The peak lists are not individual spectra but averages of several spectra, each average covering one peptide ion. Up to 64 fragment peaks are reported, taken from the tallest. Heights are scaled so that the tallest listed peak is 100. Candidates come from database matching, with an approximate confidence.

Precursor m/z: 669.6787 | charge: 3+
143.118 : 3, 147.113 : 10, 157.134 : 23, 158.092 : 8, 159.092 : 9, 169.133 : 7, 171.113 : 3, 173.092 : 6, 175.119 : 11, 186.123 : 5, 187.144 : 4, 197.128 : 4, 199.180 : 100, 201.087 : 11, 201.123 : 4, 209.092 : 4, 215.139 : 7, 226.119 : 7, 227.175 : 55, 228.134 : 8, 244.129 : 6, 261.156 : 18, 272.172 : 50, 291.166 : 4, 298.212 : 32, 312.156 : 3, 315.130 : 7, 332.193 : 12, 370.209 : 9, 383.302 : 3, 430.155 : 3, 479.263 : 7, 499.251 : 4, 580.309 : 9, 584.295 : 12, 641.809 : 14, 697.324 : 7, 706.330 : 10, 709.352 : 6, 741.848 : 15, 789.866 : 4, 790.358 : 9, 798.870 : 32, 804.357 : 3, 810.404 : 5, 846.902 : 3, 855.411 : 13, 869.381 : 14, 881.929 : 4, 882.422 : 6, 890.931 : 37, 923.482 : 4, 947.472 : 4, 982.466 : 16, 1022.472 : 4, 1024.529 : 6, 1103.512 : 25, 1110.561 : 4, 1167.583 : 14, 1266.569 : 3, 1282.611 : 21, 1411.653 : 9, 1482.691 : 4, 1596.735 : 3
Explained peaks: 147.113 (y1), 261.156 (y2), 332.193 (y3), 479.263 (y4), 580.309 (y5), 709.352 (y6), 869.381 (y7), 982.466 (y8), 1110.561 (y9), 1167.583 (y10), 584.295 (y10 2+), 1282.611 (y11), 641.809 (y11 2+), 1411.653 (y12), 706.330 (y12 2+), 1482.691 (y13), 741.848 (y13 2+), 1596.735 (y14), 798.870 (y14 2+), 855.411 (y15 2+), 890.931 (y16 2+), 947.472 (y17 2+), 227.175 (b2), 298.212 (b3), 244.129 (y2-NH3), 697.324 (y12-H2O 2+), 789.866 (y14-H2O 2+), 790.358 (y14-NH3 2+), 846.902 (y15-NH3 2+), 881.929 (y16-H2O 2+), 882.422 (y16-NH3 2+), 199.180 (a2), 173.092 (int. AE-CO), 186.123 (int. GK), 201.087 (int. AE), 228.134 (int. IN), 315.130 (int. NAE), 370.209 (int. AINA), 430.155 (int. NAEN(deam))
Candidate sequences:
* LIAINAEN(deam)GKLC(cam)ETFANK | 99%
Modifications: deamidation on N8 and carbamidomethylation on C12
Chemical formula: C87H143N23O29S
Explained intensity: 73%
Bond coverage: 17 of 17
Source protein: Quinoprotein glucose dehydrogenase (gcd, P15877)
Organism: Escherichia coli

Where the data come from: The sample originates from Escherichia coli. Fragmentation | HCD.